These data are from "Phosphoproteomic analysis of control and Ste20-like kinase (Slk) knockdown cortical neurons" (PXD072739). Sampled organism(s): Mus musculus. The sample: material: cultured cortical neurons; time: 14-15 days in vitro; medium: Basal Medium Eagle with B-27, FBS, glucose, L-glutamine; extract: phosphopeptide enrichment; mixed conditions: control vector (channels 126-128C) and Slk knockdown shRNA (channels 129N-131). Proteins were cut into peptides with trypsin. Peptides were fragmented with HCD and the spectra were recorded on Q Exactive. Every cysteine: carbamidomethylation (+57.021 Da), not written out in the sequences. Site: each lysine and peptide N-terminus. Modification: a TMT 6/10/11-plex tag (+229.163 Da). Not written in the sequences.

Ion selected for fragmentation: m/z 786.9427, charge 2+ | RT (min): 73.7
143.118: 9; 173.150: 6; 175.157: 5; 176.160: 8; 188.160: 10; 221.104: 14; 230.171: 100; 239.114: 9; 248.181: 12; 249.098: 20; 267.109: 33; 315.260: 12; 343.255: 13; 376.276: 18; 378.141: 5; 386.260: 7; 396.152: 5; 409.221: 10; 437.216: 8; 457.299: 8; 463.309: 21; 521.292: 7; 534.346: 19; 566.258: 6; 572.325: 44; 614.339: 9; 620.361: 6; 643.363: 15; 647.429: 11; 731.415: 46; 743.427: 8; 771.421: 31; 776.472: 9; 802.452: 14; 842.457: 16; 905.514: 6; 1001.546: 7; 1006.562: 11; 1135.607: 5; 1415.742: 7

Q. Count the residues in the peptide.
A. Residue count: 10.

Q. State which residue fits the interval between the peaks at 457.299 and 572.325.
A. Difference 115.026, in line with aspartate (D) (residue mass 115.027).

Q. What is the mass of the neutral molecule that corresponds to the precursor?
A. The neutral mass is 1571.871 Da, from (m/z − 1.00728) × 2.

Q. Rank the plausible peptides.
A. LNDAQAPKEE, 90%

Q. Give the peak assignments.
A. 230.171 is cleaved tag, 315.260 is a1, 343.255 is b1, 457.299 is b2, 572.325 is b3, 643.363 is b4, 731.415 is y4, 743.427 is a5, 771.421 is b5, 802.452 is y5, 842.457 is b6, 1001.546 is y7

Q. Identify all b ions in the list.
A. b1, b2, b3, b4, b5 and b6.

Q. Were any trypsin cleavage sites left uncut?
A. Yes, 1; the enzyme did not cut after K8.

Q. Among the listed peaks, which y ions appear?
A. y4, y5 and y7.

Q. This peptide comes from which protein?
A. Immunoglobulin G-binding protein A (spa, P38507, Staphylococcus aureus), residues 320 to 329.